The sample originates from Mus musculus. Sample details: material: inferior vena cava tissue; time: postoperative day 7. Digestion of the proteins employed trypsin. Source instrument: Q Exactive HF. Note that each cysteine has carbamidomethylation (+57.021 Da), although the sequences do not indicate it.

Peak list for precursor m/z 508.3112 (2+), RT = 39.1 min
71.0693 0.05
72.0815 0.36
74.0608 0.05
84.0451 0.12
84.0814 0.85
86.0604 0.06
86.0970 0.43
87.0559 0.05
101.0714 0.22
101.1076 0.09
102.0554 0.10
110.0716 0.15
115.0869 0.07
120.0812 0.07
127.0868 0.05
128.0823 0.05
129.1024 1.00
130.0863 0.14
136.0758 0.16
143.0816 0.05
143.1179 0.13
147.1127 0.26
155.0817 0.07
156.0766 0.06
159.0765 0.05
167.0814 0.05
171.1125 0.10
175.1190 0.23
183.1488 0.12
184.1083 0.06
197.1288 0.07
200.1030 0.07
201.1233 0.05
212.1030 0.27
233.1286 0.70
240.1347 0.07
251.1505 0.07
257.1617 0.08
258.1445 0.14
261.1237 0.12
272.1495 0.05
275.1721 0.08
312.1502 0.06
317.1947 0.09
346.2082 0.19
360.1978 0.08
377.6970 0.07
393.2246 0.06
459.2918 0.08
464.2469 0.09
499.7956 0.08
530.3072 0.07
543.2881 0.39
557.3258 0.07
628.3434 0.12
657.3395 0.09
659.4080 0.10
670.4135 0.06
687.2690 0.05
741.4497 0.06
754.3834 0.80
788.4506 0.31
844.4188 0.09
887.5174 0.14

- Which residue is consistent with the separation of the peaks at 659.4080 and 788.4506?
  The two peaks differ by 129.0426; this matches glutamate (E), residue mass 129.0426.

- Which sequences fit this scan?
  KVESLIAQK
Estimated confidence: 0.99
Close rivals: -

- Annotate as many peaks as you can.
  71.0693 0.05 [?]
72.0815 0.36 [immonium V]
74.0608 0.05 [?]
84.0451 0.12 [immonium E-H2O]
84.0814 0.85 [immonium K-NH3]
86.0604 0.06 [?]
86.0970 0.43 [immonium L/I]
87.0559 0.05 [?]
101.0714 0.22 [immonium Q]
101.1076 0.09 [a1]
102.0554 0.10 [immonium E]
110.0716 0.15 [?]
115.0869 0.07 [?]
120.0812 0.07 [?]
127.0868 0.05 [?]
128.0823 0.05 [?]
129.1024 1.00 [y1-H2O]
130.0863 0.14 [y1-NH3]
136.0758 0.16 [?]
143.0816 0.05 [?]
143.1179 0.13 [?]
147.1127 0.26 [y1]
155.0817 0.07 [?]
156.0766 0.06 [?]
159.0765 0.05 [?]
167.0814 0.05 [?]
171.1125 0.10 [?]
175.1190 0.23 [?]
183.1488 0.12 [?]
184.1083 0.06 [?]
197.1288 0.07 [?]
200.1030 0.07 [?]
201.1233 0.05 [?]
212.1030 0.27 [?]
233.1286 0.70 [?]
240.1347 0.07 [?]
251.1505 0.07 [?]
257.1617 0.08 [y2-H2O]
258.1445 0.14 [y2-NH3]
261.1237 0.12 [?]
272.1495 0.05 [?]
275.1721 0.08 [y2]
312.1502 0.06 [?]
317.1947 0.09 [?]
346.2082 0.19 [y3]
360.1978 0.08 [?]
377.6970 0.07 [?]
393.2246 0.06 [?]
459.2918 0.08 [y4]
464.2469 0.09 [?]
499.7956 0.08 [p-NH3++]
530.3072 0.07 [?]
543.2881 0.39 [?]
557.3258 0.07 [b5]
628.3434 0.12 [?]
657.3395 0.09 [?]
659.4080 0.10 [y6]
670.4135 0.06 [b6]
687.2690 0.05 [?]
741.4497 0.06 [b7]
754.3834 0.80 [?]
788.4506 0.31 [y7]
844.4188 0.09 [?]
887.5174 0.14 [y8]

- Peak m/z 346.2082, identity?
  That's y3 at m/z 346.2082, in other words the last 3 residues (AQK), charge 1+.